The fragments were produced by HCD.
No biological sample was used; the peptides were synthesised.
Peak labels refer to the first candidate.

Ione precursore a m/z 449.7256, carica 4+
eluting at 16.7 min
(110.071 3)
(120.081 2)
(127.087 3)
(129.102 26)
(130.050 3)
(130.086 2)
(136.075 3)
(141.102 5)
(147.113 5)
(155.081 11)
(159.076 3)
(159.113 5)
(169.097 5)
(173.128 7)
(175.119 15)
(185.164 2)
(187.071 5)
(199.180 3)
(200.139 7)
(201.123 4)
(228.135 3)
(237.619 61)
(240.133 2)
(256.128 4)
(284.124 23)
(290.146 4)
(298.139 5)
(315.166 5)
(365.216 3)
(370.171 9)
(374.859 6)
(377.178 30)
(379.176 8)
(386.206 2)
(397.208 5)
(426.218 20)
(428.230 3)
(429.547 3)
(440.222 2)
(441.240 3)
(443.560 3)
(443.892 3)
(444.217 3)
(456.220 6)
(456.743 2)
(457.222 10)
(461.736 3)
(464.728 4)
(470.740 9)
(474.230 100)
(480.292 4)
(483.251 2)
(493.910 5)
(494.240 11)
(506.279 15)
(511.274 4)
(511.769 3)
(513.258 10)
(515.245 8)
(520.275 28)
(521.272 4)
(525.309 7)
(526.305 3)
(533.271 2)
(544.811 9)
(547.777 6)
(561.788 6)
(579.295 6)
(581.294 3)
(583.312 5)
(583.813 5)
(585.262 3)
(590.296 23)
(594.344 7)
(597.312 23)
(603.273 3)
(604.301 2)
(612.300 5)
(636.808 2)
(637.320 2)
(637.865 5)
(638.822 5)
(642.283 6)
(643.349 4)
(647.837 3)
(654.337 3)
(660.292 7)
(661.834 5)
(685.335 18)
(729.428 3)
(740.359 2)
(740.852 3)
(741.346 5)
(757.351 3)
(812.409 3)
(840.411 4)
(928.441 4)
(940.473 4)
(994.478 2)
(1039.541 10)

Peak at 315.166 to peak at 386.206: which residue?
The peaks are 71.040 apart, matching alanine (A) with residue mass 71.037.

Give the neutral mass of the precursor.
Neutral mass = 4 × (m/z − 1.00728) = 1794.873 Da.

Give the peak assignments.
127.087 → int(PG-CO)
141.102 → int(PA-CO)
155.081 → int(PG)
159.076 → int(DA-CO)
169.097 → int(PA)
175.119 → y1
187.071 → int(DA)
200.139 → b2
237.619 → y4++
284.124 → int(PGE)
290.146 → y2
298.139 → b3-NH3
315.166 → b3
370.171 → y7-H2O++
377.178 → y3
379.176 → y7++
386.206 → b4
397.208 → int(PAEV)
456.220 → y4-H2O
461.736 → b9-H2O++
470.740 → b9++
474.230 → y4
511.274 → b10-H2O++
515.245 → b5
520.275 → b10++
585.262 → y5-H2O
597.312 → b12++
603.273 → y5
642.283 → y6-H2O
660.292 → y6
661.834 → b13++
757.351 → y7
940.473 → b9
1039.541 → b10

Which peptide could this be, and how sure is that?
AKDAEKPAEVPGEPSDR (0.99)

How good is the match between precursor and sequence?
The m/z should be 449.7260 in theory, so the error is -0.8 ppm.

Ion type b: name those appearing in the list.
b2, b3, b4, b5, b9, b10, b12 and b13.